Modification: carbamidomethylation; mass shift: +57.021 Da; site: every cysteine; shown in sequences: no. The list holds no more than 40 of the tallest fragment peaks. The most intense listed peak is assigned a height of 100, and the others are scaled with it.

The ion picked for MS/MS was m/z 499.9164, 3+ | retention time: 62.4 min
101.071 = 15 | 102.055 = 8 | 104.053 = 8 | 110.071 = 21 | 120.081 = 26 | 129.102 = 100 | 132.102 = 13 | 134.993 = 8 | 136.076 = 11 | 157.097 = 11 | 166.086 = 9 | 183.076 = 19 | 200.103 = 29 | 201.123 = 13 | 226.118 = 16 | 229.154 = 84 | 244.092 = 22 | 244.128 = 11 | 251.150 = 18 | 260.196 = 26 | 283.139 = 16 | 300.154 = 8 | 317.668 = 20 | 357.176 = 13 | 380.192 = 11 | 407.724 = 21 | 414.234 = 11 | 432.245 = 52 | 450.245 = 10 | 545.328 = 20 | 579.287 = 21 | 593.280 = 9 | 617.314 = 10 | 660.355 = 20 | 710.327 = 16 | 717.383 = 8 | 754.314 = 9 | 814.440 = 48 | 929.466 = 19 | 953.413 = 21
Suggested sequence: AQIHEMQDLGDKL (99%)
Molecular formula: C63H104N18O22S; Calculated mass: 1496.7293 Da; Precursor error: -1.3 ppm; Matched intensity: 41%; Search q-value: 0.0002; From protein: Lon protease homolog, mitochondrial (LONP1, P36776); Position in protein: 192-204; Protein's organism: Homo sapiens; Residues the ladder does not order: A1-Q2, G10-D11
Annotation: 432.245 -> y4, 200.103 -> b2, 260.196 -> y2, 953.413 -> b8, 579.287 -> b5, 110.071 -> imm H, 545.328 -> y5, 660.355 -> y6, 183.076 -> b2-NH3, 710.327 -> b6, 101.071 -> imm Q, 357.176 -> int QDL, 132.102 -> y1, 414.234 -> y4-H2O, 380.192 -> int IHE, 450.245 -> b4, 593.280 -> y10^2, 104.053 -> imm M, 102.055 -> imm E

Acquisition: Source species: Homo sapiens. Sample conditions: material: prefrontal cortex, sarkosyl-insoluble filament extract; clinical group: FTLD-TDP type C; extract: sarkosyl-insoluble, chymotrypsin digest; fraction: 1. The protease used was chymotrypsin. The instrument was Q Exactive Plus, and the fragmentation method was HCD.